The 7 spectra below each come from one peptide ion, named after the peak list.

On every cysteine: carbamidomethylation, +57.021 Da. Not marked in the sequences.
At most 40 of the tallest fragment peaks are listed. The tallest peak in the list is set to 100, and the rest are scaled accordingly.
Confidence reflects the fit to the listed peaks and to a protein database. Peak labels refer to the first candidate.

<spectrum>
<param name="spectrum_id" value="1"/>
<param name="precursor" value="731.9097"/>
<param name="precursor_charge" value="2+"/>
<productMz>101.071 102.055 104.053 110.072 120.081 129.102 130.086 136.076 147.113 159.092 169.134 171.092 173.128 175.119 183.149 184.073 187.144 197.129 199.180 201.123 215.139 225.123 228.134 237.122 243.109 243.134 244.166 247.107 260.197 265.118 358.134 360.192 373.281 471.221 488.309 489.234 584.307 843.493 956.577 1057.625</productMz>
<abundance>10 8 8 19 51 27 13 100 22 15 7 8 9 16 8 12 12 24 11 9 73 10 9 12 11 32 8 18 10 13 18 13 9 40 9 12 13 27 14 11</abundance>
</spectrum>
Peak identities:
* 136.076 = imm. Y
* 215.139 = a2
* 471.221 = int. INQD
* 243.134 = b2
* 129.102 = y1-H2O
* 843.493 = y7
* 147.113 = y1
* 247.107 = int. YT-H2O
* 358.134 = int. NQD
* 956.577 = y8
* 130.086 = y1-NH3
* 265.118 = int. YT
* 489.234 = b4-H2O
* 237.122 = int. YT-CO
* 1057.625 = y9
* 243.109 = int. NQ
* 260.197 = y2
* 101.071 = imm. Q
* 225.123 = b2-H2O
* 488.309 = y4
* 228.134 = int. IN
* 373.281 = y3
* 102.055 = a1
Top candidate: ELYTLINQDLLK, 99%
Modifications: none
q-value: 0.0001
Order not shown by the fragments: E1-L2, I6-Q8

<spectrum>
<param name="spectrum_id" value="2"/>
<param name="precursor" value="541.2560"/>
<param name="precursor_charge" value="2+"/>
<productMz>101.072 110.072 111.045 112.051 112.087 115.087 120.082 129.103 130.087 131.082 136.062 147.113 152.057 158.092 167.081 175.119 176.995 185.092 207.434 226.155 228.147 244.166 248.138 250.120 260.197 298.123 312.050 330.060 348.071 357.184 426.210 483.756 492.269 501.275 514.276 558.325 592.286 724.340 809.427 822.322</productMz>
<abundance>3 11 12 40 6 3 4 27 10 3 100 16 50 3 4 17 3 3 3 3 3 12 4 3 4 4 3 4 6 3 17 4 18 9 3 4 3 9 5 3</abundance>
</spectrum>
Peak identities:
* 129.103 = y1-H2O
* 492.269 = p-H3PO4^2
* 426.210 = b4-H3PO4
* 147.113 = y1
* 130.087 = y1-NH3
* 724.340 = b7-H3PO4
* 112.087 = imm. R-NH3
* 260.197 = y2
* 558.325 = y5
* 357.184 = b3
* 822.322 = b7
* 228.147 = b2
Top candidate: RAES(ph)PSNLK, 99%
Modifications: phosphorylation on S4
Order not shown by the fragments: R1-A2, P5-N7

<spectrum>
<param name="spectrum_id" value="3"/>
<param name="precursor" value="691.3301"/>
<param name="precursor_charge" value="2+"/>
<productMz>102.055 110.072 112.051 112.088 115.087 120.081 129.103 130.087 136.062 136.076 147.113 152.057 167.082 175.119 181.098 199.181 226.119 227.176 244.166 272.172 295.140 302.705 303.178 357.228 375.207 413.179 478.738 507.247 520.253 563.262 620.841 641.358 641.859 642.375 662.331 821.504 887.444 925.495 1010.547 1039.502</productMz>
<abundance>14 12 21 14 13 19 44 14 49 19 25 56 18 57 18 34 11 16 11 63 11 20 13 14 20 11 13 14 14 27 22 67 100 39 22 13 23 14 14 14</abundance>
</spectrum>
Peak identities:
* 175.119 = y1
* 199.181 = a2
* 563.262 = y5
* 887.444 = y8
* 662.331 = y6
* 227.176 = b2
* 112.088 = imm. R-NH3
* 102.055 = imm. E
* 478.738 = y9-H3PO4^2
* 303.178 = y3
Top candidate: ILTS(ph)PQVMEAGR, 95%; alternatively ILT(ph)SPQVMEAGR, 5%
The site of the modification is ambiguous.
Modifications: phosphorylation on S4
Order not shown by the fragments: T3-S4, P5-Q6, M8-E9, A10-G11

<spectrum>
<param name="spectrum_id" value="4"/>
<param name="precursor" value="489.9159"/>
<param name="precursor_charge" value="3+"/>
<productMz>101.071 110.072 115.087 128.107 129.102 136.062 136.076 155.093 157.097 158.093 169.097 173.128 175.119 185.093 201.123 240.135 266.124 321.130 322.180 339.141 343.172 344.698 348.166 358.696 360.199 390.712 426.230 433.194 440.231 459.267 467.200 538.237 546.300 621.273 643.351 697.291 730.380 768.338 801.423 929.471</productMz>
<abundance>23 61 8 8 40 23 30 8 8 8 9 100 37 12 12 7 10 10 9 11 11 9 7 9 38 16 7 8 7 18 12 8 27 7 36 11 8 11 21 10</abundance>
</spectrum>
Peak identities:
* 173.128 = a2
* 110.072 = imm. H
* 129.102 = int. VG-CO
* 360.199 = y4
* 175.119 = y1
* 643.351 = y7
* 546.300 = y6
* 101.071 = imm. Q
* 801.423 = y9
* 459.267 = y5
* 201.123 = b2
* 467.200 = int. SNHQ
* 185.093 = int. SP
* 339.141 = int. SNH
* 343.172 = y4-NH3
* 929.471 = y10
* 266.124 = int. HQ
* 321.130 = int. SNH-H2O
* 322.180 = y7^2
* 730.380 = y8
* 158.093 = y1-NH3
* 157.097 = int. VG
Top candidate: TVSNHQASPSVGGAR, 99%
Modifications: none
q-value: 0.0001
Order not shown by the fragments: T1-V2, S3-H5, G12-A14

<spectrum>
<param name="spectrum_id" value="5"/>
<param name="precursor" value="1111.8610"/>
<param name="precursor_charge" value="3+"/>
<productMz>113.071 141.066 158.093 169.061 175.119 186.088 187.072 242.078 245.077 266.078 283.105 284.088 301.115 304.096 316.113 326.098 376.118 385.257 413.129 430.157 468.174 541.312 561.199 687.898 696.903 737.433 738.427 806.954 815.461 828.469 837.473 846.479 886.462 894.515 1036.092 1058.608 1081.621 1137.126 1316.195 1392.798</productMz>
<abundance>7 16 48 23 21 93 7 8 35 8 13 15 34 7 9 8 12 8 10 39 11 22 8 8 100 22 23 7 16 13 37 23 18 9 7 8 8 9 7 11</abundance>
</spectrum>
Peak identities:
* 696.903 = y13^2
* 186.088 = b2
* 158.093 = a2
* 430.157 = b4
* 837.473 = y16-H3PO4^2
* 245.077 = int. DE
* 301.115 = b3
* 169.061 = b2-NH3
* 738.427 = y14-H3PO4^2
* 541.312 = y10^2
* 737.433 = y7
* 175.119 = y1
* 886.462 = y16^2
* 284.088 = b3-NH3
* 283.105 = b3-H2O
* 376.118 = int. DEM
* 1392.798 = y13
* 413.129 = b4-NH3
* 316.113 = int. ADE
* 561.199 = b5
* 1081.621 = y10
* 385.257 = y3
* 687.898 = y13-H2O^2
* 304.096 = int. MGD
* 187.072 = int. AD
Top candidate: NADEMGDSVSDLSQLPTT(ph)PTISTRPGPTPLR, 85%; alternatively anything else, 15%
Modifications: phosphorylation on T18
Order not shown by the fragments: N1-A2, G6-L15, P16-T18, P19-I21, S22-R24, P25-T28, P29-L30

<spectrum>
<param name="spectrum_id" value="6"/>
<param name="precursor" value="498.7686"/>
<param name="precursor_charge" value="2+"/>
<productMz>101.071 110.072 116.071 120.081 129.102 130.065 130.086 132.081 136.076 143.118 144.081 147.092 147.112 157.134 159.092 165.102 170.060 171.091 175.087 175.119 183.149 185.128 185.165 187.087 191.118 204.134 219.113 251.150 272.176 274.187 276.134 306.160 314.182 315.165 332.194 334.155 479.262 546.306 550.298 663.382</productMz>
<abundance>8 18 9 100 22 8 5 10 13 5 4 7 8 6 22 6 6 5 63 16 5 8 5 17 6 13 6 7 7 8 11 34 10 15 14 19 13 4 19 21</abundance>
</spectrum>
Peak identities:
* 120.081 = imm. F
* 306.160 = a2
* 159.092 = imm. W
* 129.102 = y1-H2O
* 663.382 = y6
* 550.298 = y5
* 334.155 = b2
* 315.165 = y3-NH3
* 332.194 = y3
* 479.262 = y4
* 204.134 = y2
* 276.134 = int. FQ
* 314.182 = y3-H2O
* 147.112 = y1
* 101.071 = imm. Q
* 185.128 = int. IA
* 191.118 = int. AF-CO
* 219.113 = int. AF
* 157.134 = int. IA-CO
* 130.086 = y1-NH3
Top candidate: FWIAFQGK, 99%
Modifications: none
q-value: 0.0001
Order not shown by the fragments: F1-W2

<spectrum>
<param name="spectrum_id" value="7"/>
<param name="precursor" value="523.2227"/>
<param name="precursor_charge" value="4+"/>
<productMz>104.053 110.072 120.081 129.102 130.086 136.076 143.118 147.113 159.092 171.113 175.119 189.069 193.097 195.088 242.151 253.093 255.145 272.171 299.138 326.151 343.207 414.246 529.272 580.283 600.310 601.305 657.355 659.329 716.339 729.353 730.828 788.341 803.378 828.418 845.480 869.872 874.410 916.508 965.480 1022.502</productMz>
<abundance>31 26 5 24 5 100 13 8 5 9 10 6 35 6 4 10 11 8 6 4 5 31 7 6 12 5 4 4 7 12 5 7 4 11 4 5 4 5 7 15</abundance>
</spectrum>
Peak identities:
* 136.076 = imm. Y
* 414.246 = y4
* 104.053 = imm. M
* 110.072 = imm. H
* 1022.502 = y10
* 729.353 = y7
* 600.310 = y6
* 255.145 = y2-NH3
* 828.418 = y8
* 175.119 = y1
* 272.171 = y2
* 788.341 = y15^2
* 965.480 = y9
* 529.272 = y5
* 189.069 = b2
* 195.088 = int. HG
* 580.283 = y11^2
* 869.872 = y16^2
* 343.207 = y3
* 730.828 = y14^2
Top candidate: MGYYDDDAHGHVEADAAPR, 99%
Modifications: none
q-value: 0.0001
Order not shown by the fragments: M1-G2, D6-A8

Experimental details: The sample was taken from Neurospora crassa. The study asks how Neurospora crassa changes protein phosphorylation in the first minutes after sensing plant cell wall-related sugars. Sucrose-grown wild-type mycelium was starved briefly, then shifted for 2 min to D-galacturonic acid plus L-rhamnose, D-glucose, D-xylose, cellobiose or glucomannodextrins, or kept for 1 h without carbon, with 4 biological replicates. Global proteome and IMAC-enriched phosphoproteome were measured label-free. Peptides were generated by digestion with trypsin. The instrument used was Q Exactive.